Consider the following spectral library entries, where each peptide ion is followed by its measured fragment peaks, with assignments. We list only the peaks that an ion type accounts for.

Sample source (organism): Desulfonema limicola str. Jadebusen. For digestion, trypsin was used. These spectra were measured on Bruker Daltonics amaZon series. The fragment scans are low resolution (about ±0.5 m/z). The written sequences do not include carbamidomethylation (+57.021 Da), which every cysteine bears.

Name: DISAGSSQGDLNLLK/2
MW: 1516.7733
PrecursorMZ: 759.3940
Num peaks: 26
260.1 12 y2+
316.0 15 b3+
369.1 14 b4-H2O+
373.2 28 y3+
444.3 10 b5+
487.5 46 y4+
600.6 14 y5+
645.4 100 y13++
715.5 21 y6+
728.5 12 b8-H2O+
746.4 34 b8+
750.9 97 p-H2O++
772.6 43 y7+
786.6 11 b9-NH3+
987.5 31 y9+
1013.7 14 b11-H2O+
1031.6 20 b11+
1032.5 12 b11+ iso1
1074.7 11 y10+
1075.6 8 y10+ iso1
1131.9 13 y11+
1145.6 12 b12+
1258.6 23 b13+
1271.8 16 y13-H2O+
1353.7 10 b14-H2O+
1371.8 34 b14+
Posterior probability: 0.99